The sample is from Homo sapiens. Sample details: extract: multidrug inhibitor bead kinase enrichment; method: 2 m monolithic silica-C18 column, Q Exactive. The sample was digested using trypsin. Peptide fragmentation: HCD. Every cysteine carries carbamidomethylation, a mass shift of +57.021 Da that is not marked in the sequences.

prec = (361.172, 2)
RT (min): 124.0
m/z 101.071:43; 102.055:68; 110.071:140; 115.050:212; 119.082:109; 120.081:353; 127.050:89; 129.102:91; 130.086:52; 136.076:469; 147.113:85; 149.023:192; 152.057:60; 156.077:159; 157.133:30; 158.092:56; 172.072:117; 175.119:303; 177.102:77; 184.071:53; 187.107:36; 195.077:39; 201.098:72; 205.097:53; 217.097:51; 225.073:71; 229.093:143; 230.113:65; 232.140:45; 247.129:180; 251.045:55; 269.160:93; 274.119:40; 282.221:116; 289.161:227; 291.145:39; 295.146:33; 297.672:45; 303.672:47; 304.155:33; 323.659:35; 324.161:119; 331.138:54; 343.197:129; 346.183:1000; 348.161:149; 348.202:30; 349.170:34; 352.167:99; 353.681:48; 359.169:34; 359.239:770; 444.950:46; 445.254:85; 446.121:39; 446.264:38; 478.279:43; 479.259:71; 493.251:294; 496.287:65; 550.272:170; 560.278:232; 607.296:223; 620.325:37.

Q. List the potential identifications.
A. [+43.0058]-AGGFGGGR (99%)

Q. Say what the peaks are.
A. b1 at 115.050; F immonium at 120.081; y1-17 at 158.092; b2 at 172.072; y1 at 175.119; internal GF-28 at 177.102; a3 at 201.098; internal GF at 205.097; b3 at 229.093; y2 at 232.140; y5^2+ at 247.129; y3 at 289.161; y4 at 346.183; precursor-18^2+ at 352.167; y5 at 493.251; y6 at 550.272; y7 at 607.296

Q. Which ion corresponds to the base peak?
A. Peak at m/z 346.183, assigned y4: the last 4 residues (GGGR), charge 1+.

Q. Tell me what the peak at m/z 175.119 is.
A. m/z 175.119: y1, the last residue (R), charge 1+.

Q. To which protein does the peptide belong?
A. Keratin, type II cytoskeletal 2 oral (KRT76, Q01546), residues 78 to 85; number of other genes with the same peptide: 1.

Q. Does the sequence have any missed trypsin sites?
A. No missed sites.